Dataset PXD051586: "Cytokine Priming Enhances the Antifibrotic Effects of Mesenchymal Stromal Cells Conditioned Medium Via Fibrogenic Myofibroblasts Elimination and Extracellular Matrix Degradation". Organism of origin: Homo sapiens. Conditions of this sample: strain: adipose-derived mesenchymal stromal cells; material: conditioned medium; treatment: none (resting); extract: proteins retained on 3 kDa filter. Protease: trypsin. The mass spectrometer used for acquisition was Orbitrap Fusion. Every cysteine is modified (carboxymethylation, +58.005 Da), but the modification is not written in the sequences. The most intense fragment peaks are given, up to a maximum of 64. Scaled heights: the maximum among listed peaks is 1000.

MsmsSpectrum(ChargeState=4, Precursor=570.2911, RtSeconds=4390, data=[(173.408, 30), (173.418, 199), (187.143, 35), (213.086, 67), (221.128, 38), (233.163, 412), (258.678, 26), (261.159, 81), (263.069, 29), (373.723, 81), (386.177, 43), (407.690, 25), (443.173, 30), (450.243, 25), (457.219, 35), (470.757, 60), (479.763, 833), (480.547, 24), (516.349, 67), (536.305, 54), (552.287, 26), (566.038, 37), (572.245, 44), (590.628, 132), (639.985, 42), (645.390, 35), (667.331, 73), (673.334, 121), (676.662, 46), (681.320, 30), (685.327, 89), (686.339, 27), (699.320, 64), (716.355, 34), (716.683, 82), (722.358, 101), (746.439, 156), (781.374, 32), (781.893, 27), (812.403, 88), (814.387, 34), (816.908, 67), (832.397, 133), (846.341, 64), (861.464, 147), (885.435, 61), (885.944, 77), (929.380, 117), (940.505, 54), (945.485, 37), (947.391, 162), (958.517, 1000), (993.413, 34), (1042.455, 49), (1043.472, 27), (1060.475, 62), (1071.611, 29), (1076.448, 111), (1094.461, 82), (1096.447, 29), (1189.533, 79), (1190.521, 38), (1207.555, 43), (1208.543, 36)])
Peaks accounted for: y4 at 516.349, y4(2+) at 258.678, y5 +E at 645.390, y6 +T at 746.439, y6(2+) at 373.723, y7 +D at 861.464, y8 +P at 958.517, y8(2+) at 479.763, y9 +L at 1071.611, y9(2+) at 536.305, y11(2+) +CT at 667.331, y14(2+) +ADI at 816.908, y15(2+) +H at 885.435, y15(3+) at 590.628, y17(3+) +TF at 673.334, y18(3+) +F at 722.358, b2 +LF at 261.159, b7 at 832.397, b8 +I at 945.485, y8-H2O at 940.505, y8-H2O(2+) at 470.757, b7-H2O at 814.387, b10-H2O at 1189.533, a2 at 233.163, p-NH3(4+) at 566.038, PD internal at 213.086, CT internal at 263.069, PDTE internal at 443.173, TFHA internal at 457.219, y15(2+) 13C at 885.944
Matches:
  LFTFHADICTLPDTEKQIK	high
Modified residues: only the fixed ones
Molecular formula: C103H160N24O32S
Calculated mass: 2277.1351 Da
Backbone bonds with an ion: 12 of 18
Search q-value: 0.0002
Protein match: Albumin (ALB, P02769)
Residues: 529-547
Neutral mass: 2277.135 Da
Stretches of unproven order: T3-F4, A6-D7, C9-T10, K16-K19